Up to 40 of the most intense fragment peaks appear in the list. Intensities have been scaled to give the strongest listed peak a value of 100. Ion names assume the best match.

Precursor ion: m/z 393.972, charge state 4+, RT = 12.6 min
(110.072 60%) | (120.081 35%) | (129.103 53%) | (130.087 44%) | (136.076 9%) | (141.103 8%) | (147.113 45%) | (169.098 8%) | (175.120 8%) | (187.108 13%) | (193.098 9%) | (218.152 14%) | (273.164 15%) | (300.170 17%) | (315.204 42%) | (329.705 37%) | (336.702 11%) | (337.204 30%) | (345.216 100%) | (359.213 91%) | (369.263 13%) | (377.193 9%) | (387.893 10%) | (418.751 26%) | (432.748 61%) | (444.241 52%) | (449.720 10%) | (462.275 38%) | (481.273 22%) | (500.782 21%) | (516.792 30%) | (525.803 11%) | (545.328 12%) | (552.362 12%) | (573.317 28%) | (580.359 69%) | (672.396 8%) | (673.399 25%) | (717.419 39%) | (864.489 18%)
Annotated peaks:
136.076 → Imm-Y
175.120 → y(1)
193.098 → a(2)
329.705 → y(5)^2+
377.193 → b(3)
444.241 → y(7)^2+
500.782 → y(8)^2+
573.317 → b(5)
Proposed peptide: GYRPVINDERVVR
Probability correct: 90%
Calculated monoisotopic mass: 1571.8532 Da | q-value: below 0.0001 | From protein: N-acyl-L-amino acid amidohydrolase (DEACI_0801, A0A8S0X6S2) | Protein positions: 348-360 | Order not shown by the fragments: G1-R3, P4-V5, N7-D8, E9-V12
Likely also present: IRVPGGHFPAK [z=3] - y(1) 147.113, y(2) 218.152, y(3) 315.204, b(3) 369.263, y(4) 462.275, b(6) 580.359, b(7) 717.419, b(8) 864.489

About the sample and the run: Material from Acididesulfobacillus acetoxydans was analysed. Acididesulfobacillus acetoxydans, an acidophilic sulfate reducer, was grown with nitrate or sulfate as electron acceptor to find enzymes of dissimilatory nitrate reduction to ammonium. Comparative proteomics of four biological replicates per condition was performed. Experimental condition: strain: DSM 29876; material: cells; medium: anoxic basal medium with glycerol and yeast extract; time: mid-exponential phase; treatment: nitrate as electron acceptor (20 mM nitrate). Enzymatic digestion was performed using trypsin. Instrument and fragmentation method: Orbitrap Exploris 480, HCD.